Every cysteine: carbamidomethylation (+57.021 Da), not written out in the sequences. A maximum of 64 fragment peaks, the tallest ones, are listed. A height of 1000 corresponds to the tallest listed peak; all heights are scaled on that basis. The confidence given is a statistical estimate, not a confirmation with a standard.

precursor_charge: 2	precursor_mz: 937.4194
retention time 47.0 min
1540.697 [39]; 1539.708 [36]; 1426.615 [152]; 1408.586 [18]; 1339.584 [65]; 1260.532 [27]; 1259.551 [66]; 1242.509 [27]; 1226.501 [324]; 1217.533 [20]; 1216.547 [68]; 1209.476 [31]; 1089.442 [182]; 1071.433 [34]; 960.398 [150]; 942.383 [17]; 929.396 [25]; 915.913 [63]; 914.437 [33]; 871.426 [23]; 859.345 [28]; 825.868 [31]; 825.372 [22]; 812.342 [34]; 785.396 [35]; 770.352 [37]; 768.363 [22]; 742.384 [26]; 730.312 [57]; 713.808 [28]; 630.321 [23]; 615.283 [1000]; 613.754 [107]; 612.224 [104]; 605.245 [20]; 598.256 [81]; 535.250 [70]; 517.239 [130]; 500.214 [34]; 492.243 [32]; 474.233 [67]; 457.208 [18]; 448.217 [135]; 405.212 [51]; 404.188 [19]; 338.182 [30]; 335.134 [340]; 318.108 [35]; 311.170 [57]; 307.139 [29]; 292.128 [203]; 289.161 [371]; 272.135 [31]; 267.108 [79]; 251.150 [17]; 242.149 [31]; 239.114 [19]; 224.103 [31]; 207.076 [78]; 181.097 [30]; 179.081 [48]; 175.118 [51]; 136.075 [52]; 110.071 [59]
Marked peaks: 110.071: imm H | 136.075: imm Y | 175.118: y1+ | 179.081: a1+ | 207.076: b1+ | 239.114: int. HE-CO | 242.149: int. QL | 251.150: int. IH | 267.108: int. HE | 272.135: y2-NH3+ | 289.161: y2+ | 307.139: a2+ | 318.108: b2-NH3+ | 335.134: b2+ | 338.182: int. SIH | 404.188: y3+ | 448.217: b3+ | 517.239: b4-H2O+ | 535.250: b4+ | 598.256: y5-NH3+ | 605.245: y10-NH3++ | 613.754: y10++ | 615.283: y5+ | 630.321: b5-H2O+ | 713.808: y12++ | 730.312: y6+ | 768.363: b6-NH3+ | 770.352: y13++ | 785.396: b6+ | 825.372: y14-H2O++ | 825.868: y14-NH3++ | 859.345: y7+ | 914.437: b7+ | 942.383: y8-H2O+ | 960.398: y8+ | 1071.433: y9-H2O+ | 1089.442: y9+ | 1209.476: y10-NH3+ | 1226.501: y10+ | 1259.551: b10+ | 1339.584: y11+ | 1426.615: y12+ | 1539.708: y13+
Peptide: [Carbamyl]-YQLSIHETEDPNDNR
Estimated probability: 0.99
Competing matches: none
Modified residues: carbamylation on the N-terminus
Theoretical neutral mass: 1872.8238 Da
Backbone bonds with an ion: 13 of 14
Protein match: Sodium/potassium-transporting ATPase subunit alpha-3 (ATP1A3, P13637)
Position in protein: 478-492
Order not fixed by the main ion series: P11-N12

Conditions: The sample material stems from Homo sapiens. Sample conditions: clinical group: histologically normal; time: adult; material: spinal cord; extract: basic reversed-phase peptide fractionation; method: basic reversed-phase fractionation, LTQ Orbitrap Elite; fraction: 22. For digestion, trypsin was used. MS/MS fragmentation: HCD.